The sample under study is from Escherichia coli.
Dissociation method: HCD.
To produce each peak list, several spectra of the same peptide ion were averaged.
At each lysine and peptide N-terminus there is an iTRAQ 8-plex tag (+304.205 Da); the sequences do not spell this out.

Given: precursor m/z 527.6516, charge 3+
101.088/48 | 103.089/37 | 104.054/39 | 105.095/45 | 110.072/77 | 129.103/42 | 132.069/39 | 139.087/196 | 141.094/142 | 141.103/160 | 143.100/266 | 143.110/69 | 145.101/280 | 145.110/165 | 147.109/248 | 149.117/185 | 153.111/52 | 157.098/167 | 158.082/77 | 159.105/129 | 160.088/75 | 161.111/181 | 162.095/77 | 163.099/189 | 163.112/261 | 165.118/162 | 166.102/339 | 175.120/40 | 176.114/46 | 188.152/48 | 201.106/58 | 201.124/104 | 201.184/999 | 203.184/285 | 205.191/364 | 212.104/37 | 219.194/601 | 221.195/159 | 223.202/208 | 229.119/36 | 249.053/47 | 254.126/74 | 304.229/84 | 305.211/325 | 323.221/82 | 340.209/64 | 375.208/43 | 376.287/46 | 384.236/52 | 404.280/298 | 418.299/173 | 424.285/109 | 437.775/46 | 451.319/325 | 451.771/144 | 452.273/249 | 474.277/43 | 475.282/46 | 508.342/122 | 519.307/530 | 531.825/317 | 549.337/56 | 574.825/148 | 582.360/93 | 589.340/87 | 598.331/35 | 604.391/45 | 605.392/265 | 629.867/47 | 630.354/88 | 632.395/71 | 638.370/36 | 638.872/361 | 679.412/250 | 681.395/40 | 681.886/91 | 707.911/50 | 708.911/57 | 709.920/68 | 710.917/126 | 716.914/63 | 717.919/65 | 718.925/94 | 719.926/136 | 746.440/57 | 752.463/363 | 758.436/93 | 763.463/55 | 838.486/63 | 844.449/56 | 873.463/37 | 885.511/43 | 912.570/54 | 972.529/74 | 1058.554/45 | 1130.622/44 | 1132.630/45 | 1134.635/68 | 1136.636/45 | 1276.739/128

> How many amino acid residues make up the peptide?
It has 8 residues.

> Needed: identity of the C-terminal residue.
K, that is, lysine.

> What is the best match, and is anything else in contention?
VDLNRPMK (0.99)

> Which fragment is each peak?
451.319 → y1
582.360 → y2
679.412 → y3
340.209 → y3²⁺
475.282 → y5²⁺
531.825 → y6²⁺
589.340 → y7²⁺
404.280 → b1
519.307 → b2
632.395 → b3
746.440 → b4
451.771 → b5²⁺
1130.622 → b7
885.511 → b5-NH3
376.287 → a1
604.391 → a3
104.054 → imm. M
305.211 → tag ion

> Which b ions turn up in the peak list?
b1, b2, b3, b4, b5 and b7.

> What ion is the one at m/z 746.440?
Ion: b4. m/z: 746.440. Corresponds to the first 4 residues (VDLN), charge 1+.